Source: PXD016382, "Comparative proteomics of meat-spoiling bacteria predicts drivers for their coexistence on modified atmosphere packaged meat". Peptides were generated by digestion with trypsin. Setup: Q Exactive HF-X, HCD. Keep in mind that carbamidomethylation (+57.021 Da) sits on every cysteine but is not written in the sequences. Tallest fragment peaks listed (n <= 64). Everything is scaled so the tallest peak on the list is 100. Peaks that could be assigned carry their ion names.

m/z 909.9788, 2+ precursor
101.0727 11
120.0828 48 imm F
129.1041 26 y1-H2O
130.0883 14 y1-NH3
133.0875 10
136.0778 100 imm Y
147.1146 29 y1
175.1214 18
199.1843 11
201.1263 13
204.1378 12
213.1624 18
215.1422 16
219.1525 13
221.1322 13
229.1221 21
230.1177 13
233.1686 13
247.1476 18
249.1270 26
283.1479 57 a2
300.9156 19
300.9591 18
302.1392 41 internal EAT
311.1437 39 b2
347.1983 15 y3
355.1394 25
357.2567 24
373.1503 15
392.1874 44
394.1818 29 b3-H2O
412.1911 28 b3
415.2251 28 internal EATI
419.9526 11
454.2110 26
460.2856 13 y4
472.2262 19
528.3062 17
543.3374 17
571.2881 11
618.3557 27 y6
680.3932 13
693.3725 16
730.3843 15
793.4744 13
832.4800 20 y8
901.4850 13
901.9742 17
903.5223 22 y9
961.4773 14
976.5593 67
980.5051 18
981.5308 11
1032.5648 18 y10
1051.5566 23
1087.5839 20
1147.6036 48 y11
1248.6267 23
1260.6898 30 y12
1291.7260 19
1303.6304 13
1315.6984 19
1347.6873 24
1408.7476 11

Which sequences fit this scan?
YFTFLDEATISALAEK
Estimated probability: 99%
Likely interfering peptide: LDYLDLYMIHWPIK (2+), giving b2 229.1221, y3 357.2567, b3 392.1874, y4 543.3374, y5 680.3932, y10 1315.6984